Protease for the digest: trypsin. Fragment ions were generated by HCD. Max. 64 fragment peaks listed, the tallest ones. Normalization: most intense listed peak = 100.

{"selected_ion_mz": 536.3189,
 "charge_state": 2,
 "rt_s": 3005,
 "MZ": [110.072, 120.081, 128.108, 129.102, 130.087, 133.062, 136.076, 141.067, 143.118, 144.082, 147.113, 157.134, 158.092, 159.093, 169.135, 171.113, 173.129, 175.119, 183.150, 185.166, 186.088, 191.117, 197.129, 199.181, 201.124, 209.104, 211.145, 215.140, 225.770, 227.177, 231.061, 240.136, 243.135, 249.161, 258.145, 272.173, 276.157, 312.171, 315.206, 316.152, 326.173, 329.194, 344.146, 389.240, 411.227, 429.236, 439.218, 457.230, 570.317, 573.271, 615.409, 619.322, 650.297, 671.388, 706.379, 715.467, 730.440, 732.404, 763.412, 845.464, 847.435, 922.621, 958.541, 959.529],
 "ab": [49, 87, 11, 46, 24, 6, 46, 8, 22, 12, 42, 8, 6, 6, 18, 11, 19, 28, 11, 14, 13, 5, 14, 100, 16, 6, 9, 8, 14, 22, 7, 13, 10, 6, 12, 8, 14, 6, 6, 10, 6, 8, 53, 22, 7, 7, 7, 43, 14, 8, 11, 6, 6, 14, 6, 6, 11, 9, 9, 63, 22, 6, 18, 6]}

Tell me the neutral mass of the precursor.
Subtract 1.00728 from the m/z and multiply the result by 2: 1070.623 Da.

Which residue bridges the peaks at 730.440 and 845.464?
The match is asparagine (N) with deamidation: gap 115.024, residue mass 115.027.

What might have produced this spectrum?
{"LLN[+0.9840]DLLIEK": "99%"}

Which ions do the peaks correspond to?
[(129.102, "y1-H2O"), (130.087, "y1-NH3"), (147.113, "y1"), (199.181, "a2"), (227.177, "b2"), (258.145, "y2-H2O"), (276.157, "y2"), (344.146, "internal-LN[+0.9840]D"), (389.240, "y3"), (429.236, "a4"), (439.218, "b4-H2O"), (457.230, "b4"), (570.317, "b5"), (615.409, "y5"), (730.440, "y6"), (845.464, "y7"), (958.541, "y8")]

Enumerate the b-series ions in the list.
b2, b4 and b5.

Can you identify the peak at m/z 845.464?
The peak at m/z 845.464 is y7: the last 7 residues (NDLLIEK), charge 1+.

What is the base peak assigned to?
What appears at m/z 199.181 is a2, namely the first 2 residues (LL), charge 1+, minus CO.

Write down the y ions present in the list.
y1, y2, y3, y5, y6, y7 and y8.